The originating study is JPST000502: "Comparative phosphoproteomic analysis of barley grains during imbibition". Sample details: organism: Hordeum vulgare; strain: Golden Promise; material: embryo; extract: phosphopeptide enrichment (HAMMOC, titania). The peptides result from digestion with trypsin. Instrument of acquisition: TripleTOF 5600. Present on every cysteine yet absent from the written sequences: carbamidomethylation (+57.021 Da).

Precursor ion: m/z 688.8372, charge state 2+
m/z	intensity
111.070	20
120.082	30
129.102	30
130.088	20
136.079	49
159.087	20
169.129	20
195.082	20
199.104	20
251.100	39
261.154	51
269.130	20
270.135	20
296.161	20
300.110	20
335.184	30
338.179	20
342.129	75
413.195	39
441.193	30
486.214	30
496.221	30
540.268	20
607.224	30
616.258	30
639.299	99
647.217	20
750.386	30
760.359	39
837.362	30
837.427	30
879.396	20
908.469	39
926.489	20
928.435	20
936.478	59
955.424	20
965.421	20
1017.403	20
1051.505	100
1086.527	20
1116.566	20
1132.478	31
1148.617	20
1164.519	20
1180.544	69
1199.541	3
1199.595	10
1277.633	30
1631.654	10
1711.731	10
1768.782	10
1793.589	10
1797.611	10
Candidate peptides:
1. VPEDVSNDFLNK - 95%
Chemical formula: C60H93N15O22
Precursor error: -1.5 ppm
Bonds covered: 7 of 11
Interpreted peaks:
111.070	20	unassigned
120.082	30	immonium F
129.102	30	y1-H2O+
130.088	20	y1-NH3+
136.079	49	unassigned
159.087	20	unassigned
169.129	20	unassigned
195.082	20	unassigned
199.104	20	unassigned
251.100	39	unassigned
261.154	51	y2+
269.130	20	unassigned
270.135	20	unassigned
296.161	20	unassigned
300.110	20	unassigned
335.184	30	unassigned
338.179	20	unassigned
342.129	75	int PED
413.195	39	unassigned
441.193	30	b4+
486.214	30	unassigned
496.221	30	unassigned
540.268	20	b5+
607.224	30	unassigned
616.258	30	unassigned
639.299	99	y11++
647.217	20	unassigned
750.386	30	y6+
760.359	39	unassigned
837.362	30	unassigned
837.427	30	unassigned
879.396	20	unassigned
908.469	39	unassigned
926.489	20	unassigned
928.435	20	unassigned
936.478	59	y8+
955.424	20	unassigned
965.421	20	unassigned
1017.403	20	unassigned
1051.505	100	y9+
1086.527	20	unassigned
1116.566	20	unassigned
1132.478	31	unassigned
1148.617	20	unassigned
1164.519	20	unassigned
1180.544	69	y10+
1199.541	3	unassigned
1199.595	10	unassigned
1277.633	30	unassigned
1631.654	10	unassigned
1711.731	10	unassigned
1768.782	10	unassigned
1793.589	10	unassigned
1797.611	10	unassigned